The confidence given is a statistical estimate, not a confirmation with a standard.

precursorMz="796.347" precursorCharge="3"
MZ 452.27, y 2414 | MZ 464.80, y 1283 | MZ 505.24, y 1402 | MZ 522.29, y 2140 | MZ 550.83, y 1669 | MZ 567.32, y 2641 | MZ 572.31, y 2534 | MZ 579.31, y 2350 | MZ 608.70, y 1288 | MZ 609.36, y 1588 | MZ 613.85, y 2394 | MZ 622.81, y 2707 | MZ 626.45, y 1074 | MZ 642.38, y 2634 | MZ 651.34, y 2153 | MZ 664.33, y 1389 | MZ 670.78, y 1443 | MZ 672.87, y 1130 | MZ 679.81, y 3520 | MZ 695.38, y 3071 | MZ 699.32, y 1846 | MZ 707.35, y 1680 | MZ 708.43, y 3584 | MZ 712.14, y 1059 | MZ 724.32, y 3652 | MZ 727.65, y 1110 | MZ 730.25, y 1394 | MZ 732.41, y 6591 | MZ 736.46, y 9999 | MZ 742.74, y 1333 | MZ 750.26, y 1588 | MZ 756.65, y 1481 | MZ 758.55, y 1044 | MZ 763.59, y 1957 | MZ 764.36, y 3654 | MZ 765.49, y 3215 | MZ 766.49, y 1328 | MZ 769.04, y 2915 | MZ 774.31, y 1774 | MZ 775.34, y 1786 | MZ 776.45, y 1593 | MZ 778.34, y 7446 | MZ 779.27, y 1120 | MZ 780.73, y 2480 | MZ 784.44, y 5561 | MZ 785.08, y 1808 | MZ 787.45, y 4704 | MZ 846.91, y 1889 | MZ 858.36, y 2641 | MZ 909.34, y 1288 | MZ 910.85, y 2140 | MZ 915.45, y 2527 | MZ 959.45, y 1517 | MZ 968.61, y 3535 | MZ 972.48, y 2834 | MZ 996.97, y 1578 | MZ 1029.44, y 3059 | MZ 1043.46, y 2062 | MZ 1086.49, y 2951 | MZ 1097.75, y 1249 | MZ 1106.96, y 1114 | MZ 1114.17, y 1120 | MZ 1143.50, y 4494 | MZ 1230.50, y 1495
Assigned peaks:
  452.27 y4
  464.80 b6²⁺
  522.29 b7²⁺
  550.83 b8²⁺
  567.32 y5
  572.31 y12²⁺
  579.31 b9²⁺
  609.36 b4
  622.81 b10²⁺
  651.34 b11²⁺
  672.87 y15²⁺
  679.81 b12²⁺
  695.38 y6
  708.43 b13²⁺
  730.25 y16²⁺
  846.91 b16²⁺
  858.36 y7
  910.85 b17²⁺
  915.45 y8
  959.45 b18-H2O²⁺
  968.61 b18²⁺
  972.48 y9
  996.97 b19²⁺
  1029.44 y10
  1043.46 b7
  1086.49 y11
  1106.96 b21²⁺
  1143.50 y12
  1230.50 y13
Sequence: (tmt)-HQGGW(diox)TDGGSGGGGGYQDGGYR (0.85); alternatively something else (0.15)
Modified residues: a TMT 6/10/11-plex tag on the N-terminus and dioxidation on W5
Formula: C96[13C]4H140N31[15N]O37
Calculated mass: 2386.0162 Da
Backbone bonds with an ion: 16 of 21
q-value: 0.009
Protein: Protein FAM98A (FAM98A, Q8NCA5)
Organism: Homo sapiens
Observed mass: 2386.019 Da
Order not shown by the fragments: H1-G4, W5-T6, G20-Y21

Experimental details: Taxon: Homo sapiens. Sample details: run type: fraction series; strain: Jurkat; material: cells; health: T-cell acute lymphoblastic leukemia cell line; time: 4 hours; tmt channels: vehicle (DMSO) x3, ALV1 1 µM, ALV2 1 µM; fraction: 24. Protein cleavage by trypsin. Acquisition details: instrument Orbitrap Fusion Lumos, fragmentation CID. Expect fragment mass errors of up to 0.5 m/z.